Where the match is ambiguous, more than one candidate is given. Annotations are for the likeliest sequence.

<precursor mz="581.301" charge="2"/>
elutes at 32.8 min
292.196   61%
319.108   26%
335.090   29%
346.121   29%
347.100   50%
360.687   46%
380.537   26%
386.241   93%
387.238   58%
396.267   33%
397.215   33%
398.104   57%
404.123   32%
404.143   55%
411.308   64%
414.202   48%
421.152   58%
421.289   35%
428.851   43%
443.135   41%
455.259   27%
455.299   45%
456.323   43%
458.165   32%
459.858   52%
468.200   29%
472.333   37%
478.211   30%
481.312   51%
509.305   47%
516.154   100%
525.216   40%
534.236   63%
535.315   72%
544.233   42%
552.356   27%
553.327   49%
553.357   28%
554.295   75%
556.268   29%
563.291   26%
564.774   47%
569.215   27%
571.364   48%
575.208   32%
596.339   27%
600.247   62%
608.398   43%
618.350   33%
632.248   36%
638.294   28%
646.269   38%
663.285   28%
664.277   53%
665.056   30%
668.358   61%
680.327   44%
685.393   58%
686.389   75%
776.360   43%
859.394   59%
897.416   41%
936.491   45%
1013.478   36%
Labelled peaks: 347.100 ADC(+57.02) internal | 386.241 b3 | 404.123 ADC(+57.02)G internal | 414.202 b7-H2O^2 | 481.312 b4-H2O | 552.356 b5-H2O | 553.327 b5-NH3 | 575.208 y5-NH3 | 663.285 y6 | 668.358 b6-NH3 | 685.393 b6 | 776.360 y7 | 859.394 y8-H2O | 1013.478 b9-NH3
Call: K(+43.01)ITIADC(+57.02)GQI - 20%; (+43.01)-KITIADC(+57.02)GQI - 10%; other - 70%
The doubt is over which residue is modified.
Observed mass: 1160.587 Da

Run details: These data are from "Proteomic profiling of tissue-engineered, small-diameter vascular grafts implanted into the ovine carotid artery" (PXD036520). Biological source: Ovis aries. The enzyme used for digestion was trypsin. The experiment used timsTOF Pro as its mass spectrometer.